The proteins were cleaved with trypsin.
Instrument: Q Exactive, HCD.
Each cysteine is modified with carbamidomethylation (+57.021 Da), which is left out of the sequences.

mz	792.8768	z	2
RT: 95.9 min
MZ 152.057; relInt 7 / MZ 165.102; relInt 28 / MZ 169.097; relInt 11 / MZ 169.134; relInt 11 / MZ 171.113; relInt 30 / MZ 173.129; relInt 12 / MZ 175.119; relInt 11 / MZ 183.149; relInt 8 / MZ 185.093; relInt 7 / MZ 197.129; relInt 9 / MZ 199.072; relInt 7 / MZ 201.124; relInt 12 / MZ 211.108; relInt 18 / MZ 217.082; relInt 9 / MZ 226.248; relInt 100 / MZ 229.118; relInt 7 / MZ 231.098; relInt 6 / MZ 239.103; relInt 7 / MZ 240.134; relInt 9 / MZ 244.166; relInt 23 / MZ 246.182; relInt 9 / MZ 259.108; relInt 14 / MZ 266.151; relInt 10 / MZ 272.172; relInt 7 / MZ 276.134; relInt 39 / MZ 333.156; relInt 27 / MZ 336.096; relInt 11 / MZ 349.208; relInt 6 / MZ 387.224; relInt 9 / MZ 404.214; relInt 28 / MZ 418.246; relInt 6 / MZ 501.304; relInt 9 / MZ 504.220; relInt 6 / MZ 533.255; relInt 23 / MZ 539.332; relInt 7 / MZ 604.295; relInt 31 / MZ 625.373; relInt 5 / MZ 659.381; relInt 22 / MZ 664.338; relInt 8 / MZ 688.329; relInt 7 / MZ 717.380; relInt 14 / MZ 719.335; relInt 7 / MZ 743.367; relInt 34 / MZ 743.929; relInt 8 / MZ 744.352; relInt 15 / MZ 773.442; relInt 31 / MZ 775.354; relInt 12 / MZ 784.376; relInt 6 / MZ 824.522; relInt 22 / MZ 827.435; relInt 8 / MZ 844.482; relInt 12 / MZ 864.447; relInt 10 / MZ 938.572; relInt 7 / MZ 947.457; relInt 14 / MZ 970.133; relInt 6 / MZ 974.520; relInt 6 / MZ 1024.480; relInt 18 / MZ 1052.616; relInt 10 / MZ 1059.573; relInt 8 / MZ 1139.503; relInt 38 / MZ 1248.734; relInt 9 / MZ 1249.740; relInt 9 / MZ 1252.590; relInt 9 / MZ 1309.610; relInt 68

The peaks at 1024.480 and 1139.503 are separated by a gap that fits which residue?
Delta = 115.023; match: aspartate (D) (residue mass 115.027).

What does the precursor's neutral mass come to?
The value is 1583.739 Da, the product of (m/z − 1.00728) and 2.

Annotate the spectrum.
246.182 y_2 +VK
533.255 y_5 +GDD
604.295 y_6 +A
717.380 y_7 +L
864.447 y_8 +F
1024.480 y_9 +C
1139.503 y_10 +D
1252.590 y_11 +L
1309.610 y_12 +G
719.335 y_13(2+) +Q
276.134 b_2 +FQ
333.156 b_3 +G
259.108 b_2-NH3

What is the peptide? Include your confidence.
FQGLDCFLAGDDVK, very high

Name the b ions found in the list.
b2 and b3.